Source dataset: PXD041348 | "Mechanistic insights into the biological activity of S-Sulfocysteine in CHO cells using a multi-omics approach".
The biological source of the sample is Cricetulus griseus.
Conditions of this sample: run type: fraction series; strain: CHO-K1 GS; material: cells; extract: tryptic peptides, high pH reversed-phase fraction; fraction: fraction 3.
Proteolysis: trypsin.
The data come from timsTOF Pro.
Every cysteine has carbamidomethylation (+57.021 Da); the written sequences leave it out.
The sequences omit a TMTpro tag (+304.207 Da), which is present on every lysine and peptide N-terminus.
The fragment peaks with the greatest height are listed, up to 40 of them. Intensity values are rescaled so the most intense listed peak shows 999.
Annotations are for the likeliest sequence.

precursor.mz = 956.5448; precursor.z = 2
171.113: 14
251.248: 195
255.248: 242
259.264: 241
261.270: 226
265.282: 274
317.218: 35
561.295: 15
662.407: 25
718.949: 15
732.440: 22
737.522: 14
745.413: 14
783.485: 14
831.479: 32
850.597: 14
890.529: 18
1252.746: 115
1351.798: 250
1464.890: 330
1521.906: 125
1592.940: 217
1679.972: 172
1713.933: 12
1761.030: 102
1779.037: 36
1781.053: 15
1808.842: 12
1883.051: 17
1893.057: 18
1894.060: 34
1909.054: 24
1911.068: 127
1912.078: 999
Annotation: 561.295 y6, 737.522 b1 +K, 850.597 b2 +L, 1252.746 b5 +NCQ, 1351.798 b6 +V, 1464.890 b7 +I, 1521.906 b8 +G, 1592.940 b9 +A, 1679.972 b10 +S, 1779.037 b11 +V, 831.479 b10-H2O^2+, 1761.030 b11-H2O, 1912.078 precursor
Best candidate: KLNCQVIGASVD (prob. 99%)
PTMs: only the fixed ones
Elemental formula: C70[13C]14H144N18[15N]4O25S
Calculated monoisotopic mass: 1911.0745 Da
Precursor error: +0.3 ppm
Cleavages seen: 9 of 11
Termini: one end was not made by the enzyme
Order not fixed by the main ion series: N3-Q5